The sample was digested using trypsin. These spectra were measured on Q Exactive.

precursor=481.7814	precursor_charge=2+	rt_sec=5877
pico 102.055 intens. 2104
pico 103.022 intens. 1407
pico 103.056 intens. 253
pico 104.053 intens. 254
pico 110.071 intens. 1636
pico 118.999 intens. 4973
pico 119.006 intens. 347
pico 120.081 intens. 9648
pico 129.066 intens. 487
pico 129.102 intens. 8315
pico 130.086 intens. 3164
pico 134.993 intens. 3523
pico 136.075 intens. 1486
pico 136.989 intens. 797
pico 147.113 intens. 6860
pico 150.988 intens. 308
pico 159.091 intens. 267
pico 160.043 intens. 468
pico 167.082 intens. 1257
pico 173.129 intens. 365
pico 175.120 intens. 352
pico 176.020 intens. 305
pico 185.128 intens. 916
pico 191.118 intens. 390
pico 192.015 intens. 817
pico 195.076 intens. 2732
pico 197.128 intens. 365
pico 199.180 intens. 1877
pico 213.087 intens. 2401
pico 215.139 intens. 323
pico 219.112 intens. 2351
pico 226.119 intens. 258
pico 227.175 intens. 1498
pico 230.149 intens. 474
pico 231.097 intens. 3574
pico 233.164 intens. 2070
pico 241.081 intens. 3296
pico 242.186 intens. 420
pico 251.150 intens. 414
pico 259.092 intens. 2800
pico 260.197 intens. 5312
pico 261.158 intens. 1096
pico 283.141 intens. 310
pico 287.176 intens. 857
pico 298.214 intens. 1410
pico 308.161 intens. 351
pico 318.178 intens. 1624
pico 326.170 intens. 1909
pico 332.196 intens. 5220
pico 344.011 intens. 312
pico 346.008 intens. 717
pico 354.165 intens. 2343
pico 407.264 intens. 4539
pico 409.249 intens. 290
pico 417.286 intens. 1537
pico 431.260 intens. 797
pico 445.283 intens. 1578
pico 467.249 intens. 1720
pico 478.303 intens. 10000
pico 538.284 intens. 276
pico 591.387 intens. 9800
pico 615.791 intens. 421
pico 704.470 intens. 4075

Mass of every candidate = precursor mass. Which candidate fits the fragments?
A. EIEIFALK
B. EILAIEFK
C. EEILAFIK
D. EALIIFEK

Candidate C.

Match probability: 99%
Peaks accounted for: 478.303 = y4, 591.387 = y5, 120.081 = Imm-F, 129.102 = y1-H2O, 147.113 = y1, 260.197 = y2, 332.196 = internal LAF, 407.264 = y3, 704.470 = y6, 231.097 = a2, 241.081 = b2-H2O, 130.086 = y1-NH3, 259.092 = b2, 219.112 = internal AF, 354.165 = b3-H2O, 102.055 = a1, 233.164 = internal FI-CO, 199.180 = internal IL-CO, 467.249 = b4-H2O, 445.283 = internal ILAF, 227.175 = internal IL, 298.214 = internal ILA, 261.158 = internal FI, 185.128 = internal LA, 242.186 = y2-H2O, 191.118 = internal AF-CO, 538.284 = b5-H2O